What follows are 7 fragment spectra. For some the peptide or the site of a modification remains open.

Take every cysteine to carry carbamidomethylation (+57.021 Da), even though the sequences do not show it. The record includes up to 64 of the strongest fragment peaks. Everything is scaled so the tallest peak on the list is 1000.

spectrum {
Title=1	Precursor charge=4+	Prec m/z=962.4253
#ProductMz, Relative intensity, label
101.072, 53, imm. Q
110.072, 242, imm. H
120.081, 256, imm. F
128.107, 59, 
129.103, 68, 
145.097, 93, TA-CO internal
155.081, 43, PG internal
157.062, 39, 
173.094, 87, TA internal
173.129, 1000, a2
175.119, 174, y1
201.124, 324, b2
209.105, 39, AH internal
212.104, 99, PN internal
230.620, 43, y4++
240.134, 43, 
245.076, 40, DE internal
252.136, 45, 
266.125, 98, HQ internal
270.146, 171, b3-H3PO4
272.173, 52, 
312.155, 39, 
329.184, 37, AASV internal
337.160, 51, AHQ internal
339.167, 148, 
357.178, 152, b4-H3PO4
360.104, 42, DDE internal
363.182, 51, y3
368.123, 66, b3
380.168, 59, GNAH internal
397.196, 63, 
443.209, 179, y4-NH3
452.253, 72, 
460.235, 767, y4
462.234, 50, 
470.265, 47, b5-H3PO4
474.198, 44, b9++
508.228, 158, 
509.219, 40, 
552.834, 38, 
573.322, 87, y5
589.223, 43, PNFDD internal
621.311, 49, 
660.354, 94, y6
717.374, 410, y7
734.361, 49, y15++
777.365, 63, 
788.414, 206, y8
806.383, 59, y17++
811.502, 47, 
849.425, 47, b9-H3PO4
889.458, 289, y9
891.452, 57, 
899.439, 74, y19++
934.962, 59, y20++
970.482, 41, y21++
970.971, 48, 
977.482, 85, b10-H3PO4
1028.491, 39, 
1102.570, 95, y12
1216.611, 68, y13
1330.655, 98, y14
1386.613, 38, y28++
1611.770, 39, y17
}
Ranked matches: {"SIS(+79.97)SLGNAHQPNFDDEDAASVSGHNNGGVTAGSIPGMR": "85%", "S(+79.97)ISSLGNAHQPNFDDEDAASVSGHNNGGVTAGSIPGMR": "5%", "SISS(+79.97)LGNAHQPNFDDEDAASVSGHNNGGVTAGSIPGMR": "5%"}
Mods: phosphorylation on S3
Molecular formula: C154H241N50O62PS
Calculated mass: 3845.6701 Da
Mass error: +0.5 ppm
Protein: CAP-Gly domain-containing protein (NCU07400, Q7S1L4)
Neutral mass: 3845.672 Da

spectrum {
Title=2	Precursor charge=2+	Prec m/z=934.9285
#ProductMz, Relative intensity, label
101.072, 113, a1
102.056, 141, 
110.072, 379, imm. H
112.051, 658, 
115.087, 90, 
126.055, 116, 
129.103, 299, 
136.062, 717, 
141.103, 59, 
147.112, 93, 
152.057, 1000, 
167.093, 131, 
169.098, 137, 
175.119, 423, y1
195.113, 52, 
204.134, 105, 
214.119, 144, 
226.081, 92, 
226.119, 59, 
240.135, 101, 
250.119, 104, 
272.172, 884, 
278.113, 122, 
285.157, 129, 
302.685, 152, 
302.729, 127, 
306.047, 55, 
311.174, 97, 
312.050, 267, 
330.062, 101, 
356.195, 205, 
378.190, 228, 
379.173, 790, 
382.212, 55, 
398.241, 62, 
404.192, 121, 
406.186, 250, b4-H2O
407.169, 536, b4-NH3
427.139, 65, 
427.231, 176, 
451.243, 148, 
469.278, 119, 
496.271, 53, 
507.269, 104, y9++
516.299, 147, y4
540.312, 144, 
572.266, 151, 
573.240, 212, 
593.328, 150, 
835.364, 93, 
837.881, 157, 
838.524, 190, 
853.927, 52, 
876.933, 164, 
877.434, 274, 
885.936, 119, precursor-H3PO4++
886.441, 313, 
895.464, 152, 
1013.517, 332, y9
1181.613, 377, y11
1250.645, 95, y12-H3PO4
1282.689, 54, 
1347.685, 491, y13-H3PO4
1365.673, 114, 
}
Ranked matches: {"QTGHPS(+79.97)PAPSNAQPMIR": "90%"}
Mods: phosphorylation on S6
Molecular formula: C75H122N25O27PS
Calculated mass: 1867.8400 Da
Mass error: +1.3 ppm
Protein: General negative regulator of transcription subunit 4 (NCU04073, Q7RZE6)
Neutral mass: 1867.842 Da

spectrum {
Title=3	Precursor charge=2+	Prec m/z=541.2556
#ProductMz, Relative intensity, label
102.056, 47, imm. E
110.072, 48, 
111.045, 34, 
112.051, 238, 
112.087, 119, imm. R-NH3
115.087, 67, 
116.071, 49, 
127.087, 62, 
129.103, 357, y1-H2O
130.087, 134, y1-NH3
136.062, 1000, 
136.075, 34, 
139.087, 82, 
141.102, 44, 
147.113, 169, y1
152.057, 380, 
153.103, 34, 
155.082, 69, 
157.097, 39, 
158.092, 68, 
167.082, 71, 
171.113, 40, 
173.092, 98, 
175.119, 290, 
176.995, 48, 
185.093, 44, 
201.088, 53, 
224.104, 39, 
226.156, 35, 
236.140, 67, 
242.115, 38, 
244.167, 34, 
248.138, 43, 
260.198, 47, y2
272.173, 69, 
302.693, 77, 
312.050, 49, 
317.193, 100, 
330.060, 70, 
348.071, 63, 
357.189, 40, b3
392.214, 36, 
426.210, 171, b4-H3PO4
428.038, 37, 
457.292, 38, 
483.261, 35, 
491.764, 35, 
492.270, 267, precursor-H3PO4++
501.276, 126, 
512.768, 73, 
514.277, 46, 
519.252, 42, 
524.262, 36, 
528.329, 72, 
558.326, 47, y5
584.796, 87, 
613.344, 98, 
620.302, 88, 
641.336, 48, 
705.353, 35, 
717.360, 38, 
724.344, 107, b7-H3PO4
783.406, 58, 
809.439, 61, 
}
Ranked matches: {"RAES(+79.97)PSNLK": "99%"}
Mods: phosphorylation on S4
Molecular formula: C41H73N14O18P
Calculated mass: 1080.4965 Da
Mass error: +0.1 ppm
Protein: DUF7719 domain-containing protein (NCU09509, Q7S1G2)
Neutral mass: 1080.497 Da

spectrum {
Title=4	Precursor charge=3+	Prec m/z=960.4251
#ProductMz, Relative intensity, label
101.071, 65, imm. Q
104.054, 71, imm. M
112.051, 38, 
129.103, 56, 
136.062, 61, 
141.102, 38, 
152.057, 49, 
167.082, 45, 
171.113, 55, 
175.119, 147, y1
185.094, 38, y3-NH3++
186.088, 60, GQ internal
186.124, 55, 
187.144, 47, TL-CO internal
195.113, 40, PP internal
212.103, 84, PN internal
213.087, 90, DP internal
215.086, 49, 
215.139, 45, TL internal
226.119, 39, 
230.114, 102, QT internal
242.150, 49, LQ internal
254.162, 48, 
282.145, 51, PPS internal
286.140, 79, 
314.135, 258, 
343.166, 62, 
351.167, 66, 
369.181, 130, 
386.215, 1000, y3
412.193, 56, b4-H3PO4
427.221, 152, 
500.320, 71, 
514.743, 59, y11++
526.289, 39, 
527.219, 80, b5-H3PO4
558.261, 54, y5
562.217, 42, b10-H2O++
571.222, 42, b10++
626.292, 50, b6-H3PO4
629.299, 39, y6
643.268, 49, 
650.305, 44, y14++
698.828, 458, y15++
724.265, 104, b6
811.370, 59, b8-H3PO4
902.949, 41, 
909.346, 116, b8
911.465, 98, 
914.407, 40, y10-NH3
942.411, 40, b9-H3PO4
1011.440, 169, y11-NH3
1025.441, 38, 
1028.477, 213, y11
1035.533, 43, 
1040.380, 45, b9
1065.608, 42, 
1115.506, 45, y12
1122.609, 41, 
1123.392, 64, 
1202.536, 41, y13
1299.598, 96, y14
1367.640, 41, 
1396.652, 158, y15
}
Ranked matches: {"RADS(+79.97)DVGQMTLQTPPSSPGSSAAGDPNR": "99%"}
Mods: phosphorylation on S4
Molecular formula: C112H184N37O48PS
Calculated mass: 2878.2553 Da
Mass error: -0.6 ppm
Protein: Nuclear elongation and deformation protein 1 (NCU03137, Q7SDV3)
Neutral mass: 2878.253 Da

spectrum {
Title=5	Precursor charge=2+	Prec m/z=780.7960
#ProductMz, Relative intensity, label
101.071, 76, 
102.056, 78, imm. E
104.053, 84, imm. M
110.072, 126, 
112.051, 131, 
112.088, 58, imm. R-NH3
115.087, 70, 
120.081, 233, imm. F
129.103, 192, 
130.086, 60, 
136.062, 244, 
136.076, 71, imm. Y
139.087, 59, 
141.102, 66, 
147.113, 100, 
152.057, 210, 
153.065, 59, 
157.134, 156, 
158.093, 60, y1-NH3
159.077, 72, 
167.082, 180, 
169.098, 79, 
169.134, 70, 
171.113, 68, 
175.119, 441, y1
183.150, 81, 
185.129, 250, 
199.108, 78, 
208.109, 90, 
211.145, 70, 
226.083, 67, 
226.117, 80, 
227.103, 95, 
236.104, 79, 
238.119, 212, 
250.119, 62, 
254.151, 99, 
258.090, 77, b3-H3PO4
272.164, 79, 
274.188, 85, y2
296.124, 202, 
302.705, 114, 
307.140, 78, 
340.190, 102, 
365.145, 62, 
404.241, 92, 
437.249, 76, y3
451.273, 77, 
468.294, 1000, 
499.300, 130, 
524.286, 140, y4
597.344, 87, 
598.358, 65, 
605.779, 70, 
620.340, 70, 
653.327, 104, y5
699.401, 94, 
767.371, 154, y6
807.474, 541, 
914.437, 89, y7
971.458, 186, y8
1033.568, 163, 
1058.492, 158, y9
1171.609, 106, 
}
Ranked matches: {"MGS(+79.97)M(+15.99)SGFNESYVR": "95%"}
Mods: phosphorylation on S3 and oxidation on M4
Molecular formula: C61H94N17O25PS2
Calculated mass: 1559.5786 Da
Mass error: -0.7 ppm
Protein: Transcription factor TamA (NCU05994, V5IKT2)
Neutral mass: 1559.577 Da

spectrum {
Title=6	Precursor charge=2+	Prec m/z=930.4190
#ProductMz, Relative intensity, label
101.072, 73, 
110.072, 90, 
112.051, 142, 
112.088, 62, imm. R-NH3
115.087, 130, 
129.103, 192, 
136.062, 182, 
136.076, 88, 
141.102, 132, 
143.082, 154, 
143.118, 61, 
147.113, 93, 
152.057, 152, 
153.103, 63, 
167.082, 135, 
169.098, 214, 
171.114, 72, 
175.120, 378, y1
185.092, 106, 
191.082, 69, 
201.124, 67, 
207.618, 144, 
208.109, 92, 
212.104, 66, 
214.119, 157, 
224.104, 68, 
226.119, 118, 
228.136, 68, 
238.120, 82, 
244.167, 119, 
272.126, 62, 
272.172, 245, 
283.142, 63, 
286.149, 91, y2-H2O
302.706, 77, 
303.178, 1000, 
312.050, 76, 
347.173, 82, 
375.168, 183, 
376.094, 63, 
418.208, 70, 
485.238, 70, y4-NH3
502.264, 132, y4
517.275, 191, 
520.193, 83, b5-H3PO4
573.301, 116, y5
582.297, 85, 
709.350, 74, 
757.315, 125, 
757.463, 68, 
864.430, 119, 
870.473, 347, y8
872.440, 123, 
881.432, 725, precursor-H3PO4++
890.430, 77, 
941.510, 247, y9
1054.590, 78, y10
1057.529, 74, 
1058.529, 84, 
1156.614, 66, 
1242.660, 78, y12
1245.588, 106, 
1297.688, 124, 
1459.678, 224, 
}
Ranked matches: {"TMS(+79.97)M(+15.99)ASTIAPSIAPTER": "45%", "T(+79.97)M(+15.99)SMASTIAPSIAPTER": "30%", "TM(+15.99)S(+79.97)MASTIAPSIAPTER": "10%", "S(+79.97)ASFSSRPTNIDVDQR": "5%"}
Protein: Rho guanyl nucleotide exchange factor (rgf1, Q7SHY5)
Neutral mass: 1858.823 Da

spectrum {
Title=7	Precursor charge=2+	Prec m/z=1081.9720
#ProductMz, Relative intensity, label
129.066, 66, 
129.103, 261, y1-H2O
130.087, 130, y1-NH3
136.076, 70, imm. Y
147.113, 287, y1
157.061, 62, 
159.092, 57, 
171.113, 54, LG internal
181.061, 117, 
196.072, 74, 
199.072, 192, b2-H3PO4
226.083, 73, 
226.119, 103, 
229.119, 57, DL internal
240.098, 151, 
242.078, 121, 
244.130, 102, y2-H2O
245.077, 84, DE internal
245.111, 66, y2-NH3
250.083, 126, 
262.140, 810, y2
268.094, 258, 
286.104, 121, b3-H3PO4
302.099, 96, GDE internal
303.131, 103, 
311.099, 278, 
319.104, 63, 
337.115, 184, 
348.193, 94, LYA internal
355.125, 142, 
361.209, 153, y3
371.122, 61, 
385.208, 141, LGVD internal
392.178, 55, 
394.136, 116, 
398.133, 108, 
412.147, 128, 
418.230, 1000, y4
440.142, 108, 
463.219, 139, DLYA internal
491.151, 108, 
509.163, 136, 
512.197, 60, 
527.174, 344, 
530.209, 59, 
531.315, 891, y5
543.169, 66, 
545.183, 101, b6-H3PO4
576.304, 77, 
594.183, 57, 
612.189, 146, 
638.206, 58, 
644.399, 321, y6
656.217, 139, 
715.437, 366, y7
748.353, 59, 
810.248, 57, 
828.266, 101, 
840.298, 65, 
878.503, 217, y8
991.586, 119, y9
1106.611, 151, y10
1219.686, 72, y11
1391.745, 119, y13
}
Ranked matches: {"(+42.01)-SS(+79.97)SSGDEGDLDLYAILGVDK": "60%", "(+42.01)-SSS(+79.97)SGDEGDLDLYAILGVDK": "20%", "(+42.01)-S(+79.97)SSSGDEGDLDLYAILGVDK": "10%", "(+42.01)-SSSS(+79.97)GDEGDLDLYAILGVDK": "5%"}
Protein: Chaperone dnaJ (NCU00465, U9WH18)
Neutral mass: 2161.929 Da

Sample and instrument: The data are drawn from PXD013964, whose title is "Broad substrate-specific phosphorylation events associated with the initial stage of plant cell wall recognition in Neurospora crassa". Sample species: Neurospora crassa. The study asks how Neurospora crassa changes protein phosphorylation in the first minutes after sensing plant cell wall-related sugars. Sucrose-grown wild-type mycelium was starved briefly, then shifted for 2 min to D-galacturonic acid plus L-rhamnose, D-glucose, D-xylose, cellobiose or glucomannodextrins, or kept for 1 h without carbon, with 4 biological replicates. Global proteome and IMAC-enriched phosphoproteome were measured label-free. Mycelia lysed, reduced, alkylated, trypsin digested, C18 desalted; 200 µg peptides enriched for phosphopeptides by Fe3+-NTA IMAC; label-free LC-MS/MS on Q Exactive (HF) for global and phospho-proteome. Enzymatic digestion was performed using trypsin.